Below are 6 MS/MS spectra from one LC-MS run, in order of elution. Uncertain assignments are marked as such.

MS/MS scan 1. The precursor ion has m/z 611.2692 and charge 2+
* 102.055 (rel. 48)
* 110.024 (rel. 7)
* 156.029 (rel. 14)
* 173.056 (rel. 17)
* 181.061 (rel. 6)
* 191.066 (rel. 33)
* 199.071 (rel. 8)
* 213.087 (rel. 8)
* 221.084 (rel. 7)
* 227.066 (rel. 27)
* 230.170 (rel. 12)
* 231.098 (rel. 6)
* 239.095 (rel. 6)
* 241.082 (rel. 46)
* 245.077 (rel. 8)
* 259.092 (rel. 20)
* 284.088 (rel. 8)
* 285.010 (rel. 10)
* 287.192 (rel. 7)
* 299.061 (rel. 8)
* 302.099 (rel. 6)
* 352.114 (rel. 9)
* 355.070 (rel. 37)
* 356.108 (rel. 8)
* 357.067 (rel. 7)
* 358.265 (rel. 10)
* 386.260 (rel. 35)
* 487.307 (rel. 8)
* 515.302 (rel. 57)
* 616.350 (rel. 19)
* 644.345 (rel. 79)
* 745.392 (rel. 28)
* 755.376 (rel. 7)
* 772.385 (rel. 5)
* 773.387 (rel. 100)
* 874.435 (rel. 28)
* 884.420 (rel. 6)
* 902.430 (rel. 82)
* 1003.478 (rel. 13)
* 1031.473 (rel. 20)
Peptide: (tmt)-GVEEEEEDG - almost certain, 99%
Modified residues: a TMT 6/10/11-plex tag on the N-terminus | Intensity explained: 83% | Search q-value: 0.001 | Neutral mass: 1220.524 Da
Ion assignments: 102.06 (immonium E) | 173.06 (y2-H2O) | 191.07 (y2) | 227.07 (int. ED-H2O) | 230.17 (intact tag) | 231.10 (int. EE-CO) | 241.08 (int. EE-H2O) | 245.08 (int. ED) | 259.09 (int. EE) | 287.19 (b1) | 302.10 (y3-H2O) | 358.27 (a2) | 386.26 (b2) | 487.31 (a3) | 515.30 (b3) | 616.35 (a4) | 644.35 (b4) | 745.39 (a5) | 755.38 (b5-H2O) | 773.39 (b5) | 874.44 (a6) | 884.42 (b6-H2O) | 902.43 (b6) | 1003.48 (a7) | 1031.47 (b7)

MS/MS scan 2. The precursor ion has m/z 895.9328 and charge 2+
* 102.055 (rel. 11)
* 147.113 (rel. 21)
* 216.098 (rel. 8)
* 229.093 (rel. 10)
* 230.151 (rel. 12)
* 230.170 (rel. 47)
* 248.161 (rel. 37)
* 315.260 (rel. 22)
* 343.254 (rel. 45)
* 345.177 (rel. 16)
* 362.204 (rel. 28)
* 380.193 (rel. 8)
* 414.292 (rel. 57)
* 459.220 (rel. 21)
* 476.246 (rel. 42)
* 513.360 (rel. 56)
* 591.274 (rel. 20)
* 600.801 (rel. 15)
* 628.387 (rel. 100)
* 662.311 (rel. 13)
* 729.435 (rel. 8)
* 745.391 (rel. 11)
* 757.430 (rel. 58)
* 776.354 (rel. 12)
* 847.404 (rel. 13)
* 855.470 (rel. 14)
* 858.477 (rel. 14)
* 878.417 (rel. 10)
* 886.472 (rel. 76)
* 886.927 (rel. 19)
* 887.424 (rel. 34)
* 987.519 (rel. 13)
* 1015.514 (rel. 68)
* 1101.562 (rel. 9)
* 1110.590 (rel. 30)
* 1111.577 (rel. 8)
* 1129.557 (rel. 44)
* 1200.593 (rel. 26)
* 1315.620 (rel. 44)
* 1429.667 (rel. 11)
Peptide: (tmt)-ASSDADHGAEEDK(tmt) with an M+1 precursor - less likely, 35%
Neutral mass: 1789.851 Da (M+1 peak)
Ion assignments: 102.06 (immonium E) | 230.17 (intact tag) | 776.35 (b6) | 886.93 (precursor-NH3^2+) | 887.42 (precursor-NH3^2+ isotope) | 1200.59 (y9) | 1315.62 (y10)

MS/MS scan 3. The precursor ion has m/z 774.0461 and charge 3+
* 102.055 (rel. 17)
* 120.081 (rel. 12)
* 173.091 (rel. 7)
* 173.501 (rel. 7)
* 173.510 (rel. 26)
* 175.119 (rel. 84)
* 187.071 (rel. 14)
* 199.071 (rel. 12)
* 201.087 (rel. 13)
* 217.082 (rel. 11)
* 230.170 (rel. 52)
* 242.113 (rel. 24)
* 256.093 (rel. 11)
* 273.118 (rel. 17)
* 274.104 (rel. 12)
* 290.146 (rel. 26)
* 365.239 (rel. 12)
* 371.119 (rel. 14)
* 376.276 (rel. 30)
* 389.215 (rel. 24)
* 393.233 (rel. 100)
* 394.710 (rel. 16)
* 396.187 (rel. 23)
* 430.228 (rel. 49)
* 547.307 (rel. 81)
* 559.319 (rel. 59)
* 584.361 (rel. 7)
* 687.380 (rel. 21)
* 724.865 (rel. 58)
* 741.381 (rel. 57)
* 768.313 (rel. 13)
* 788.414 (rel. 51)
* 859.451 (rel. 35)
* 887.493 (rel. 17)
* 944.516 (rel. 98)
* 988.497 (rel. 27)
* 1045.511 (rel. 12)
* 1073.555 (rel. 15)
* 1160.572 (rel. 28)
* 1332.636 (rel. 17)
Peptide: (tmt)-YPGP(ox)QAEGDSEGLSQGLVDR - more likely than not, 65%; or (tmt)-YP(ox)GPQAEGDSEGLSQGLVDR - less likely, 5%
Same sequence; the site is what is uncertain.
Neutral mass: 2319.116 Da
Ion assignments (first sequence): 102.06 (immonium E) | 173.09 (int. AE-CO) | 175.12 (y1) | 187.07 (int. EG) | 199.07 (int. SE-H2O) | 201.09 (int. AE) | 217.08 (int. SE) | 230.17 (intact tag) | 242.11 (int. P(ox)Q) | 256.09 (int. SEG-H2O) | 273.12 (y2-NH3) | 274.10 (int. SEG) | 290.15 (y2) | 365.24 (a1) | 389.22 (y3) | 393.23 (b1) | 396.19 (int. PGP(ox)Q) | 547.31 (b3) | 559.32 (y5) | 687.38 (y6) | 788.41 (b5) | 859.45 (b6) | 887.49 (y8) | 944.52 (y9) | 988.50 (b7) | 1045.51 (b8) | 1073.56 (y10) | 1160.57 (precursor^2+) | 1332.64 (y13)

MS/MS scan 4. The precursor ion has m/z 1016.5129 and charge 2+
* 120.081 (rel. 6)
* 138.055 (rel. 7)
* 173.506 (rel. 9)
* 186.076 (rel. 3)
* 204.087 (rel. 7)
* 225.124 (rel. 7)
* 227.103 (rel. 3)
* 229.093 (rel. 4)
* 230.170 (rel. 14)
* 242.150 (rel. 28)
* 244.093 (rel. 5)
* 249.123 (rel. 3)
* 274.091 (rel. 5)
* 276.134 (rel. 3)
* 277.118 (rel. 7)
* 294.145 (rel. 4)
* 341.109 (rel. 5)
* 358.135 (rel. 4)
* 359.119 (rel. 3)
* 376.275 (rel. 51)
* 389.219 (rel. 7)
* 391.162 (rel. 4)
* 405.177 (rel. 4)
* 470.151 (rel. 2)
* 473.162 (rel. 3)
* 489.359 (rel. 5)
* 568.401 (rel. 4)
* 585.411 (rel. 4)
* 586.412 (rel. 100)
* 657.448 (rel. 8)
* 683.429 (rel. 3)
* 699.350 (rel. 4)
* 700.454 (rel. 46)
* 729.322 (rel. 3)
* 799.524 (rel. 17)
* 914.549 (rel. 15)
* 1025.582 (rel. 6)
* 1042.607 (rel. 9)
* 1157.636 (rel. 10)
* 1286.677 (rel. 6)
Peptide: IQFENNEDQDVNPLK(tmt) - almost certain, 99%
Modified residues: a TMT 6/10/11-plex tag on K15 | Intensity explained: 87% | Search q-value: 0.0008 | Neutral mass: 2031.011 Da
Ion assignments: 120.08 (immonium F) | 225.12 (b2-NH3) | 229.09 (int. NN) | 230.17 (intact tag) | 242.15 (b2) | 244.09 (int. EN) | 249.12 (int. FE-CO) | 276.13 (int. QF) | 277.12 (int. FE) | 341.11 (int. NED-H2O) | 358.14 (int. ENN) | 359.12 (int. NED) | 376.28 (y1) | 389.22 (b3) | 391.16 (int. FEN) | 405.18 (int. QFE) | 473.16 (int. NNED) | 489.36 (y2) | 568.40 (y3-H2O) | 586.41 (y3) | 683.43 (y4-NH3) | 700.45 (y4) | 729.32 (b6-NH3) | 799.52 (y5) | 914.55 (y6) | 1025.58 (y7-NH3) | 1042.61 (y7) | 1157.64 (y8) | 1286.68 (y9)

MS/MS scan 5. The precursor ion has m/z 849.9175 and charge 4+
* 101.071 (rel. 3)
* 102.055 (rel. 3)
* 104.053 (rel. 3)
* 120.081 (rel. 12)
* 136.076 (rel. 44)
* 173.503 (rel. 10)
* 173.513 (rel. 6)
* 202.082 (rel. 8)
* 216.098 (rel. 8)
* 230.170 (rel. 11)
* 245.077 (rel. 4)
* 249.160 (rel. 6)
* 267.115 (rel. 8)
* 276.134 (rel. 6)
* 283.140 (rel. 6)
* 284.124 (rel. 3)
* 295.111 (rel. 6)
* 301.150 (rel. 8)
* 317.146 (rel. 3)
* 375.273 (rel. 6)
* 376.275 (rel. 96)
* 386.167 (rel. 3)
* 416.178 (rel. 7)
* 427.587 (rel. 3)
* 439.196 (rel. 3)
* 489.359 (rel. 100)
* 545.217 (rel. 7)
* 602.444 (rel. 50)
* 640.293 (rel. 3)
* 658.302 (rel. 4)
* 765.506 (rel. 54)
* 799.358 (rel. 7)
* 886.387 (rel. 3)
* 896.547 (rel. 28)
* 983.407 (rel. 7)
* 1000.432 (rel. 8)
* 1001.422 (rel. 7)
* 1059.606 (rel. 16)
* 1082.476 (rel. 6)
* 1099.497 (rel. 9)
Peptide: NSVDELNNNVEAVSQTSSSSFQYMYLLK(tmt) - almost certain, 99%
Modified residues: a TMT 6/10/11-plex tag on K28 | Intensity explained: 92% | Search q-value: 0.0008 | Neutral mass: 3395.641 Da
Ion assignments: 101.07 (immonium Q) | 102.06 (immonium E) | 104.05 (immonium M) | 120.08 (immonium F) | 136.08 (immonium Y) | 202.08 (b2) | 216.10 (int. SQ) | 230.17 (intact tag) | 245.08 (int. DE) | 267.12 (int. YM-CO) | 276.13 (int. FQ) | 283.14 (b3-H2O) | 284.12 (b3-NH3) | 295.11 (int. YM) | 301.15 (b3) | 317.15 (int. SQT) | 376.28 (y1) | 416.18 (b4) | 439.20 (int. FQY) | 489.36 (y2) | 545.22 (b5) | 602.44 (y3) | 640.29 (b6-H2O) | 658.30 (b6) | 765.51 (y4) | 886.39 (b8) | 896.55 (y5) | 983.41 (b9-NH3) | 1000.43 (b9) | 1059.61 (y6) | 1082.48 (b10-NH3) | 1099.50 (b10)

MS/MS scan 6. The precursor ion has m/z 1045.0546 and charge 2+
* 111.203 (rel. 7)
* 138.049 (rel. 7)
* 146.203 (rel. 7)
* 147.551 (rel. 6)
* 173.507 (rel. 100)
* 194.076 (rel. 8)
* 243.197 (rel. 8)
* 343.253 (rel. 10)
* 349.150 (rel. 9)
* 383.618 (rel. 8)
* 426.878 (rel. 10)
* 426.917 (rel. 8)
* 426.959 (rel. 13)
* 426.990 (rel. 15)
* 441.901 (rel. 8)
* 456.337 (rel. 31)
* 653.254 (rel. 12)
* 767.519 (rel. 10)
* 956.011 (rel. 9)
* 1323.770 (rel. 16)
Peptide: (tmt)-IIPTLEEGLQLPS(ph)PTAT - more likely than not, 75%; or (tmt)-IIPTLEEGLQLPSPT(ph)AT - less likely, 10%
Same sequence; the site is what is uncertain.
Neutral mass: 2088.095 Da
Ion assignments (first sequence): 343.25 (b1) | 456.34 (b2) | 653.25 (y6) | 767.52 (b5) | 1323.77 (b10)

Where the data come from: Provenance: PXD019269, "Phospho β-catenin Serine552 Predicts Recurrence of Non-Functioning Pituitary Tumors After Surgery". Sample origin: Homo sapiens. Conditions of this sample: material: pituitary tumour tissue; clinical group: non-functioning pituitary tumour; extract: TiO2 phosphopeptide enrichment; tmt channels: non-invasive/non-recurrent (126), invasive (127, 129), recurrent (130); fraction: bRPLC fraction 8. Digestion protease: trypsin. Setup: LTQ Orbitrap, HCD.